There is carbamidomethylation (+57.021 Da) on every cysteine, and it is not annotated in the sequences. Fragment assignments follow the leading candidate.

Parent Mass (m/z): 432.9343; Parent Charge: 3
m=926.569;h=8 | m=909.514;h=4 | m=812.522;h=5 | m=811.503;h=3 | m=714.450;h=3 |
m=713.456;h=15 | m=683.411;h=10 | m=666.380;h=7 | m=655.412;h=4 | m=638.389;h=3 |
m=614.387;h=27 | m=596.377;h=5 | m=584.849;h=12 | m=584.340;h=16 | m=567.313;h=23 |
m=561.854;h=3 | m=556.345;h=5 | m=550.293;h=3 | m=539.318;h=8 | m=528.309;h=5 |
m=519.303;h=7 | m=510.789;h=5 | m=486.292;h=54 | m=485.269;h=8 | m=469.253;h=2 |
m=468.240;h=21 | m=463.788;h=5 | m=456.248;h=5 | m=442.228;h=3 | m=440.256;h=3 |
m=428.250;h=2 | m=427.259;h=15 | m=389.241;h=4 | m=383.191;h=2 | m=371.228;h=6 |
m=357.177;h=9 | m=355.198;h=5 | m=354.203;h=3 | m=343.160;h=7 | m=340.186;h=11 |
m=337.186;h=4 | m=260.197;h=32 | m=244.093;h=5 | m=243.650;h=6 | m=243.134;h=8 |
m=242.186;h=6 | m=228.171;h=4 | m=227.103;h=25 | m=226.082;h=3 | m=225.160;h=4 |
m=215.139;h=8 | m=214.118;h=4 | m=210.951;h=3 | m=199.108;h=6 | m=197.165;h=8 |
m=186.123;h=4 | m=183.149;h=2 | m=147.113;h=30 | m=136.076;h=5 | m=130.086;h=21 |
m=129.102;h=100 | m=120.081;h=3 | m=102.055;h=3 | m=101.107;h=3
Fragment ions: {"129.102": "y_1-H2O", "486.292": "y_4", "260.197": "y_2", "147.113": "y_1", "614.387": "y_5", "227.103": "int(PE)", "567.313": "b_5-NH3", "130.086": "y_1-NH3", "468.240": "b_4-NH3", "584.340": "b_5", "713.456": "y_6", "427.259": "prec-NH3+++", "584.849": "y_10++", "340.186": "int(PEI)", "683.411": "b_6", "357.177": "int(LEN)", "926.569": "y_8", "485.269": "b_4", "215.139": "int(LE-CO)", "243.134": "int(LE)", "666.380": "b_6-NH3", "343.160": "int(ENV)", "519.303": "b_9++", "199.108": "int(PE-CO)", "371.228": "b_3", "243.650": "y_4++", "242.186": "b_2", "244.093": "int(EN)", "355.198": "int(KPE)", "463.788": "y_8++", "596.377": "y_5-H2O", "528.309": "y_9++", "556.345": "a_5", "456.248": "int(LENV)", "812.522": "y_7", "510.789": "b_9-NH3++", "337.186": "int(KPE-H2O)", "214.118": "int(NV)", "228.171": "int(VK)", "655.412": "a_6", "389.241": "y_3", "186.123": "int(NV-CO)", "225.160": "b_2-NH3", "354.203": "b_3-NH3", "442.228": "int(ENVV)", "102.055": "E immonium", "101.107": "a_1", "226.082": "int(EN-H2O)", "811.503": "b_7"}
Possible peptides:
* KLENVVKPEIK (firm, 99%)
PTMs: none
Monoisotopic mass: 1295.7813 Da
Error: -0.2 ppm
Cleavages seen: 10 of 10
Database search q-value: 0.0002
From protein: ATP synthase subunit 5, mitochondrial (ATP5, P09457)
Position in protein: 171-181
Taxon: Saccharomyces cerevisiae
Precursor neutral mass: 1295.781 Da

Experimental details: Sample organism: Saccharomyces cerevisiae. Sample details: material: mitochondria. Protease used: trypsin. Instrument for these spectra: Orbitrap Exploris 480.